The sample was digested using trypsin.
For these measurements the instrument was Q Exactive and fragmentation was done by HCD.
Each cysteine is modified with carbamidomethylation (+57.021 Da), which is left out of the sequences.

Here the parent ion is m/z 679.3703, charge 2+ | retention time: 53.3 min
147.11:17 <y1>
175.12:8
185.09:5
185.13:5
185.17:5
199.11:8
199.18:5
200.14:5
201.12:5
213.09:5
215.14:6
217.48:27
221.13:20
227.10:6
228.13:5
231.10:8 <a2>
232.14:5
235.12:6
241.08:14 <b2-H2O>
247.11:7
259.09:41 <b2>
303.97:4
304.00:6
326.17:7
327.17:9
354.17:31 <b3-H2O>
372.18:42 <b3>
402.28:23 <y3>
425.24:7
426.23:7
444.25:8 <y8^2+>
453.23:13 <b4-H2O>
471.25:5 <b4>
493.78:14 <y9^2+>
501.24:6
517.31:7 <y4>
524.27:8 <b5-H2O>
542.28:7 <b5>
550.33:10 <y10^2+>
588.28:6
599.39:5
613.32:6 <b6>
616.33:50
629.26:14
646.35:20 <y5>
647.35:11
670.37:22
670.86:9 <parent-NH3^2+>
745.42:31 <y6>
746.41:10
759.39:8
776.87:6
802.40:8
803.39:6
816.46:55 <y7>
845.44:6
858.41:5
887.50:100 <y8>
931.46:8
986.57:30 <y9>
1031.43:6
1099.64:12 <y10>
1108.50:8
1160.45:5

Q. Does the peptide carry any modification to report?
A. Negative.

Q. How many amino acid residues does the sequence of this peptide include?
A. 12 residues in total.

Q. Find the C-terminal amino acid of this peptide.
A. K = lysine.

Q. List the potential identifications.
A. EELVAAVEDVRK
Probability: 0.99
Alternative assignments: n/a

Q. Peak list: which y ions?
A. y1, y3, y4, y5, y6, y7, y8, y9 and y10.

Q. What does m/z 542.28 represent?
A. You are looking at b5 at m/z 542.28, which corresponds to the first 5 residues (EELVA), charge 1+.